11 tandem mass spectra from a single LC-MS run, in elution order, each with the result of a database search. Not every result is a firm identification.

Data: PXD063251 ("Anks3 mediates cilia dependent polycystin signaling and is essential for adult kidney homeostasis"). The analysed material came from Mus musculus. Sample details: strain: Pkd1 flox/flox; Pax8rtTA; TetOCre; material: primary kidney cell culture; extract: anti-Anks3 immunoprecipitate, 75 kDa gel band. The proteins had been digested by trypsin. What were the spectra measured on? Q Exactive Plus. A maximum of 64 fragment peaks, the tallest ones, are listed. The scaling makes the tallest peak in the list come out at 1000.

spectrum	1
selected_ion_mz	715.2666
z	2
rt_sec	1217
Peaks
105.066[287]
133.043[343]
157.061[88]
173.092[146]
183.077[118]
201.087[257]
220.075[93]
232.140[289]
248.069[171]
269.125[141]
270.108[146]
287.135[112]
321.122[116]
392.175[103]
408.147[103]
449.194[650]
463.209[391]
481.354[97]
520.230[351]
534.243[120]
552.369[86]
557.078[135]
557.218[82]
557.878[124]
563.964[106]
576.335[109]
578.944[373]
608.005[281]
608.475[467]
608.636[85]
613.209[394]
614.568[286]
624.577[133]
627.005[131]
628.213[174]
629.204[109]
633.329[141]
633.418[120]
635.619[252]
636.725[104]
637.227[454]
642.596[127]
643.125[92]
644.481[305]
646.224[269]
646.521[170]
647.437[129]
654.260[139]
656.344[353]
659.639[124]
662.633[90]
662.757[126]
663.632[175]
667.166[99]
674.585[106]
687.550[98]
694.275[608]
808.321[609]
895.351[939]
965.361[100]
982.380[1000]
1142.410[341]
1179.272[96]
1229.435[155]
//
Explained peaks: 232.140 y2 +GR, 392.175 y3 +C(+57.02), 449.194 y4 +G, 520.230 y5 +A, 694.275 y6 +C(+71.04), 808.321 y7 +N, 895.351 y8 +S, 982.380 y9 +S, 1142.410 y10 +C(+57.02), 1229.435 y11 +S, 201.087 b2 +EA, 965.361 y9-NH3, 183.077 b2-H2O, 270.108 b3-H2O, 173.092 a2, 220.075 int(SC(+57.02)-CO), 248.069 int(SC(+57.02)), 133.043 imm(C(cam))
Proposed peptides:
- EASC(+57.02)SSNC(+71.04)AGC(+57.02)GR - 90%

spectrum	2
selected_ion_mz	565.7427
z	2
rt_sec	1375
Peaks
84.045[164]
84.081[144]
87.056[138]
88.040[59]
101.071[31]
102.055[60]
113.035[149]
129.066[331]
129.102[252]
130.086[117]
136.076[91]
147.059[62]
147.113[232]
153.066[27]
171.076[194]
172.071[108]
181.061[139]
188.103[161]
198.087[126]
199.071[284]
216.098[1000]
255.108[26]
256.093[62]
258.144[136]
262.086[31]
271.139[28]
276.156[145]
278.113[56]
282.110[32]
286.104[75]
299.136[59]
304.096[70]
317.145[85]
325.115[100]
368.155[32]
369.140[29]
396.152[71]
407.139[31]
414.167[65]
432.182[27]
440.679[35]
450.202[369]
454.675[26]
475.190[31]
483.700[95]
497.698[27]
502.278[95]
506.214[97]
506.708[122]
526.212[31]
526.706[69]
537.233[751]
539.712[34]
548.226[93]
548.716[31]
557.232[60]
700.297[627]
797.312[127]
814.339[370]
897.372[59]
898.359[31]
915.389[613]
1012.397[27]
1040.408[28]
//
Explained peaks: 147.113 y1 +K, 276.156 y2 +E, 450.202 y3 +C(+71.04), 537.233 y4 +S, 700.297 y5 +Y, 814.339 y6 +N, 915.389 y7 +T, 216.098 b2 +TN, 317.145 b3 +T, 129.102 y1-H2O, 130.086 y1-NH3, 258.144 y2-H2O, 797.312 y6-NH3, 897.372 y7-H2O, 898.359 y7-NH3, 1012.397 y8-NH3, 506.214 y8-H2O++, 506.708 y8-NH3++, 198.087 b2-H2O, 199.071 b2-NH3, 299.136 b3-H2O, 188.103 a2, 557.232 p-NH3++, 262.086 int(SC(+71.04)), 278.113 int(NY), 304.096 int(C(+71.04)E), 84.045 imm(E-H2O), 84.081 imm(K-NH3), 87.056 imm(N), 102.055 imm(E), 136.076 imm(Y)
Proposed peptides:
- TNTNYSC(+71.04)EK - 90%

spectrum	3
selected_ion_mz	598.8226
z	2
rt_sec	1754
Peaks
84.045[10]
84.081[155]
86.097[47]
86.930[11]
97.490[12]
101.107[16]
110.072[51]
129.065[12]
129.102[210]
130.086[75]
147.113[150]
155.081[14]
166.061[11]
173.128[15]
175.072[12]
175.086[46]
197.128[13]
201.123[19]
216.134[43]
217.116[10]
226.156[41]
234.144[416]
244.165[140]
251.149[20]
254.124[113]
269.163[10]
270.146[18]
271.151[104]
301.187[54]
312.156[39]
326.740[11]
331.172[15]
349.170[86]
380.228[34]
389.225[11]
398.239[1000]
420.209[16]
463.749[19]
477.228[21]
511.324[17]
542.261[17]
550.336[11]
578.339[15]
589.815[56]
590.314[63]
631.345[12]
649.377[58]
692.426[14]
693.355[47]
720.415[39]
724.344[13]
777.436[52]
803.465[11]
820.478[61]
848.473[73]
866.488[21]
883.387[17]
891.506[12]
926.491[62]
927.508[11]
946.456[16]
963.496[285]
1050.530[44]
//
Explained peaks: 147.113 y1 +K, 234.144 y2 +S, 349.170 y3 +N(+0.98), 420.209 y4 +A, 477.228 y5 +G, 926.491 y10, 463.749 y10++, 271.151 b2 +NR, 578.339 b5 +PPL, 649.377 b6 +A, 720.415 b7 +A, 777.436 b8 +G, 389.225 b8++, 848.473 b9 +A, 963.496 b10 +N(+0.98), 1050.530 b11 +S, 129.102 y1-H2O, 130.086 y1-NH3, 216.134 y2-H2O, 217.116 y2-NH3, 254.124 b2-NH3, 820.478 a9, 589.815 p-H2O++, 590.314 p-NH3++, 129.065 int(AG), 84.081 imm(K-NH3), 86.097 imm(L/I), 101.107 imm(K)
Proposed peptides:
- NRPPLAAGAN(+0.98)SK - 99%

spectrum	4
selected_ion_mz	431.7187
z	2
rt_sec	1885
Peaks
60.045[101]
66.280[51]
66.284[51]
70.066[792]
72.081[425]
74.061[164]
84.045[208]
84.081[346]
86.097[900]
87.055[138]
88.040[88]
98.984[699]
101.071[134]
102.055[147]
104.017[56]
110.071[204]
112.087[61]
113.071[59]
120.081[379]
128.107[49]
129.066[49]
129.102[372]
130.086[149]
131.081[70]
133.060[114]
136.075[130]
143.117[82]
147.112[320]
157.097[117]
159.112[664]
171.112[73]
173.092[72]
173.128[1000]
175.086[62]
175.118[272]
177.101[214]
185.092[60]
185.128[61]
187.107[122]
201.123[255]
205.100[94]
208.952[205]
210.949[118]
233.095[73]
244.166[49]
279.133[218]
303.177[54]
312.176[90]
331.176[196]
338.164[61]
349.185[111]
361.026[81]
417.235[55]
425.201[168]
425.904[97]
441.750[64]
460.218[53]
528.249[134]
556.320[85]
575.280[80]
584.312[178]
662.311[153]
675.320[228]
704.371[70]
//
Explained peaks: 147.112 y1 +K, 349.185 y2 +W(+15.99), 575.280 y4 +PE, 662.311 y5 +S, 201.123 b2 +SI, 129.102 y1-H2O, 130.086 y1-NH3, 331.176 y2-H2O, 460.218 y3-H2O, 60.045 a1, 173.128 a2, 70.066 imm(P), 84.045 imm(E-H2O), 84.081 imm(K-NH3), 86.097 imm(L/I), 102.055 imm(E)
Proposed peptides:
- SISPEW(+15.99)K - 60%

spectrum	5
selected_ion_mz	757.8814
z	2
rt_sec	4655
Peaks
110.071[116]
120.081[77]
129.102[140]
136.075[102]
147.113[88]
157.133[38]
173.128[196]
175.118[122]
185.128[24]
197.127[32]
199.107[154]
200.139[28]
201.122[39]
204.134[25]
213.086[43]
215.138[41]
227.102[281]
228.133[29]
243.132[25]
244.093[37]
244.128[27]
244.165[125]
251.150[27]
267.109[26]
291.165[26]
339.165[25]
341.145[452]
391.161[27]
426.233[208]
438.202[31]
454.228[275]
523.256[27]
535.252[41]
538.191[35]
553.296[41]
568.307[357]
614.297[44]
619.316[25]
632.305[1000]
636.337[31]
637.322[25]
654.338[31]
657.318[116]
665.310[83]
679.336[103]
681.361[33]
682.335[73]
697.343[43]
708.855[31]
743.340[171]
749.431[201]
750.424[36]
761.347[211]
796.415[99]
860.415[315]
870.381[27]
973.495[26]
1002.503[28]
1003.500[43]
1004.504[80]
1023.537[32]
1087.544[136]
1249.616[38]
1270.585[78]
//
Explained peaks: 147.113 y1 +K, 204.134 y2 +G, 291.165 y3 +S, 438.202 y4 +M(+15.99), 535.252 y5 +P, 632.305 y6 +P, 761.347 y7 +E, 860.415 y8 +V, 973.495 y9 +I, 1087.544 y10 +N, 657.318 y12++ +PE, 201.122 b2 +SL, 654.338 b6, 129.102 y1-H2O, 568.307 y6-CH4SO, 614.297 y6-H2O, 743.340 y7-H2O, 796.415 y8-CH4SO, 1023.537 y10-CH4SO, 523.256 b5-H2O, 636.337 b6-H2O, 637.322 b6-NH3, 173.128 a2, 341.145 int(PEN), 454.228 int(LPEN), 553.296 int(PENIV), 682.335 int(PENIVE)
Proposed peptides:
- SLPENIVEPPM(+15.99)SGK selected as M+1 - 99%

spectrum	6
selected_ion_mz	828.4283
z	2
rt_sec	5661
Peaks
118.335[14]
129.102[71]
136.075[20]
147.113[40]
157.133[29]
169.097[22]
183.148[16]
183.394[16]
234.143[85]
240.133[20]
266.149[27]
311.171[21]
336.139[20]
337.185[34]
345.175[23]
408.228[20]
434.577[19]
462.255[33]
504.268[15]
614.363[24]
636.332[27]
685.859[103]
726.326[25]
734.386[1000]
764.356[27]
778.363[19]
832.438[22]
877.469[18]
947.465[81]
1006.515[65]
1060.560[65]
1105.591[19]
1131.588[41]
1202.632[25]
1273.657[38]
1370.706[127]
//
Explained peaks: 147.113 y1 +K, 234.143 y2 +S, 462.255 y4 +VE, 832.438 y7 +LQE, 947.465 y8 +D, 1060.560 y9 +L, 1131.588 y10 +A, 1202.632 y11 +A, 1273.657 y12 +A, 1370.706 y13 +P, 685.859 y13++, 734.386 y14++ +P, 129.102 y1-H2O, 345.175 y3-H2O, 169.097 int(PA), 240.133 int(PAA), 266.149 int(PPA), 311.171 int(PAAA), 337.185 int(PPAA)
Proposed peptides:
- STPPAAALDLQEVESK - 99%

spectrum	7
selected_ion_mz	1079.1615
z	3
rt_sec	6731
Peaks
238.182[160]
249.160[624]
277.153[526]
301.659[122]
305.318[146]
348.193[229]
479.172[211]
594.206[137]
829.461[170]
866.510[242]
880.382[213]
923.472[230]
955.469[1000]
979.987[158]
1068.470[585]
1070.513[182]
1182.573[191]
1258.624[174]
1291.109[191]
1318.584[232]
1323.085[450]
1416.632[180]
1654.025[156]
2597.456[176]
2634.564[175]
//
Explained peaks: 880.382 y8, 1068.470 y10 +ST, 1318.584 y12 +HL, 955.469 y19++, 277.153 b2 +IY, 348.193 b3 +A, 923.472 y19-CH4SO++, 249.160 a2, 479.172 int(YAED)
Proposed peptides:
- IYAEDPDNNFM(+15.99)PGAGPLVHLSTPSADM(+15.99)STR - 35%

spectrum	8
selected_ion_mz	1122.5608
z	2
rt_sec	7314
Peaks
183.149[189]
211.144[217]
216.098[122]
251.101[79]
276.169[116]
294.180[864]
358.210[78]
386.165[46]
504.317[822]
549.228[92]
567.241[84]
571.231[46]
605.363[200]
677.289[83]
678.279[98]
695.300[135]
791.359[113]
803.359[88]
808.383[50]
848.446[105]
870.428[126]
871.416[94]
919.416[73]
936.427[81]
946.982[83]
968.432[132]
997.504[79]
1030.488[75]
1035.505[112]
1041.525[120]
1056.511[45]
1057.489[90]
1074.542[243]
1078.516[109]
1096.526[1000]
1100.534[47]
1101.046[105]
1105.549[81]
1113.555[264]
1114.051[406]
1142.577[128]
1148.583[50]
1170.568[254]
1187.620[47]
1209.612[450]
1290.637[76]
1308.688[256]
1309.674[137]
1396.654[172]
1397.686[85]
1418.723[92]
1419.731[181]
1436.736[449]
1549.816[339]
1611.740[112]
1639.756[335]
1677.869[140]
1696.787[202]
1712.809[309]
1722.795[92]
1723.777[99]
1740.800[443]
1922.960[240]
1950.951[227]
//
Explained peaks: 294.180 y2 +FK, 504.317 y4 +PI, 605.363 y5 +T, 848.446 y8 +GGE, 1096.526 y10 +PE(+21.98), 1209.612 y11 +L, 1308.688 y12 +V, 1436.736 y13 +Q, 1549.816 y14 +I, 1677.869 y15 +Q, 946.982 y17++ +NT, 997.504 y18++ +T, 251.101 b2 +YS, 567.241 b5 +TNT, 695.300 b6 +Q, 808.383 b7 +I, 936.427 b8 +Q, 1035.505 b9 +V, 1148.583 b10 +L, 1396.654 b12 +PE(+21.98), 1639.756 b15 +GGE, 1740.800 b16 +T, 1950.951 b18 +PI, 276.169 y2-H2O, 1078.516 y10-H2O, 1418.723 y13-H2O, 1419.731 y13-NH3, 549.228 b5-H2O, 677.289 b6-H2O, 678.279 b6-NH3, 791.359 b7-NH3, 919.416 b8-NH3, 1722.795 b16-H2O, 1723.777 b16-NH3, 1712.809 a16, 1113.555 p-H2O++, 1114.051 p-NH3++, 183.149 int(LP-CO), 211.144 int(LP), 216.098 int(TN), 358.210 int(PIF)
Proposed peptides:
- YSTNTQIQVLPEGGETPIFK, carrying a sodium ion in place of a proton (+21.982 Da) at an undetermined site - 90%

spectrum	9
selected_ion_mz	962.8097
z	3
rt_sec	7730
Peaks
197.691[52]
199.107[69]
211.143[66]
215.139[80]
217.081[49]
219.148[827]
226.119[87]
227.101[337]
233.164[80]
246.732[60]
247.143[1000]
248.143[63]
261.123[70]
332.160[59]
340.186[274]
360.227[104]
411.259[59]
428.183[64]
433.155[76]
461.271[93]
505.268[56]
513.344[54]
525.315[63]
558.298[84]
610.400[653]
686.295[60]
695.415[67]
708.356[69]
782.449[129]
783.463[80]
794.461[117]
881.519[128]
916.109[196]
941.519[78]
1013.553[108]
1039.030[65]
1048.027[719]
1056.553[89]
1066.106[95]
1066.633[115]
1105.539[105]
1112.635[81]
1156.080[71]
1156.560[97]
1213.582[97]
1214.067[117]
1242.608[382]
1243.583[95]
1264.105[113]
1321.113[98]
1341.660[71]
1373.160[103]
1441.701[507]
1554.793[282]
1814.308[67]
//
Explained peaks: 513.344 y4, 610.400 y5 +P, 941.519 y7 +EW(+15.99), 1056.553 y8 +D, 1242.608 y10 +GE, 1441.701 y12 +AQ, 1554.793 y13 +I, 1048.027 y18++, 1105.539 y19++ +D, 1156.080 y20++ +T, 1213.582 y21++ +D, 1264.105 y22++ +T, 247.143 b2 +VF, 360.227 b3 +L, 461.271 b4 +T, 1039.030 y18-H2O++, 558.298 b5-H2O, 219.148 a2, 211.143 int(PL), 215.139 int(LT), 217.081 int(TD), 433.155 int(TDTD)
Proposed peptides:
- VFLTDTDPSENLIAQGEDEW(+15.99)PPLRK - 75%

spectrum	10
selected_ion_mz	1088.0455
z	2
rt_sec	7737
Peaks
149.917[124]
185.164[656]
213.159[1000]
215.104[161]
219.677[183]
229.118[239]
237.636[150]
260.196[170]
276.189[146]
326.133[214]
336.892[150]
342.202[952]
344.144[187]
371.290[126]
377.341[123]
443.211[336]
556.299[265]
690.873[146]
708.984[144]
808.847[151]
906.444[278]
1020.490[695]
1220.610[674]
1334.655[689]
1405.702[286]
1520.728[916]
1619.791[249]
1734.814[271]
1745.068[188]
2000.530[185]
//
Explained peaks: 260.196 y2 +LK, 906.444 y8, 1020.490 y9 +N, 1220.610 y11 +SL, 1334.655 y12 +N, 1405.702 y13 +A, 1520.728 y14 +D, 1619.791 y15 +V, 1734.814 y16 +D, 213.159 b2 +IV, 342.202 b3 +E, 556.299 b5 +VD, 185.164 a2, 215.104 int(VD), 229.118 int(VE), 326.133 int(EVD-H2O), 344.144 int(EVD), 443.211 int(VEVD)
Proposed peptides:
- IVEVDVDANSLNSN(-17.03)DTFVLK - 60%
- IVEVDVDANSLN(-17.03)SNDTFVLK - 10%
Localization is not certain.

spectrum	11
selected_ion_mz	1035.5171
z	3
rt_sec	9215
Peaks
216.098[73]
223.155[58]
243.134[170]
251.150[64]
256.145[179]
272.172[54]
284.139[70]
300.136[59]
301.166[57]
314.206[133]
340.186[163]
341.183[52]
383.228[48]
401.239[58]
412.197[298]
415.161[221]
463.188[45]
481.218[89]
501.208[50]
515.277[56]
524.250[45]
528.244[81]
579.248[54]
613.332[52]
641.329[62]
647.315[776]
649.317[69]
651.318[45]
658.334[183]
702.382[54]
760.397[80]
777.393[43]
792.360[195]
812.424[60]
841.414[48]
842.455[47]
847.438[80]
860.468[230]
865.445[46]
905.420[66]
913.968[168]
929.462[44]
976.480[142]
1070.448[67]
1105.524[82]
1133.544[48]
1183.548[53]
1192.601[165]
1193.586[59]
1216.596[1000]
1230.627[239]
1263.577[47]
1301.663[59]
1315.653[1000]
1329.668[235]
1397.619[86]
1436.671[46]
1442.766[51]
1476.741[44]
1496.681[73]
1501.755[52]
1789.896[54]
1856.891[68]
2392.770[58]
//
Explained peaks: 647.315 y5, 760.397 y6 +L, 847.438 y7 +S, 976.480 y8 +E, 1105.524 y9 +E, 1315.653 y11 +PL, 658.334 y11++, 1501.755 y13 +SV, 314.206 b3 +TVI, 401.239 b4 +S, 702.382 b7 +PGF, 1192.601 b11, 1789.896 b16, 649.317 y11-H2O++, 1193.586 y20-NH3++, 383.228 b4-H2O, 340.186 int(PLE), 412.197 int(PWQ)
Proposed peptides:
- TVISPGFTEIM(+15.99)PWQSVPLEESLPTC(+71.04)QK - 35%